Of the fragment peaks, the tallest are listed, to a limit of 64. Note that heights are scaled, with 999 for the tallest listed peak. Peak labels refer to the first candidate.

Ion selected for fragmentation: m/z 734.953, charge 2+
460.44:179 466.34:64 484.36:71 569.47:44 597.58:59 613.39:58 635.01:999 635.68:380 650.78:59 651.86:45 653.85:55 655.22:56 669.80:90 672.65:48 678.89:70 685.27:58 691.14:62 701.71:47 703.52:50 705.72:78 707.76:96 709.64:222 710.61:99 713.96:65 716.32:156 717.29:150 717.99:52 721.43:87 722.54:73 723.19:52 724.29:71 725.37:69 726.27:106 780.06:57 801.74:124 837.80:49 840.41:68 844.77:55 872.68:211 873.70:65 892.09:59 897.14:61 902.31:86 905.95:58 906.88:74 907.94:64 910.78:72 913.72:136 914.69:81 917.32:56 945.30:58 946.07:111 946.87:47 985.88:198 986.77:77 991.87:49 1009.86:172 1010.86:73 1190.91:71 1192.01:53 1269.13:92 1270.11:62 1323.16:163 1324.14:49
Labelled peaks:
460.44  y4+
466.34  b5-H2O+
484.36  b5+
597.58  b6+
635.01  y12++
669.80  y13-H2O++
672.65  y6+
726.27  precursor-H2O++
801.74  y7+
872.68  y8+
873.70  y8+ 13C
910.78  b9+
985.88  y9+
986.77  y9+ 13C
991.87  b10-H2O+
1009.86  b10+
1010.86  b10+ 13C
1269.13  y12+
1270.11  y12+ 13C
1323.16  b13+
1324.14  b13+ 13C
Best hit: ISPSVLAELVSLIK [near certain]
Share of listed intensity explained: 46%
Bond coverage: 8 of 13
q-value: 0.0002
Neutral mass: 1467.891 Da

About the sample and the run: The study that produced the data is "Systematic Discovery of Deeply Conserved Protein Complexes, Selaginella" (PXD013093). The sample was prepared from Selaginella moellendorffii. Recorded for this sample: run type: fraction series; material: green tissue; extract: native protein extract, size exclusion chromatography; fraction: SEC fraction 23. The digest was prepared with trypsin. Acquisition instrument: Orbitrap Fusion Lumos. Fragment masses are of low resolution, good to about 0.5 m/z.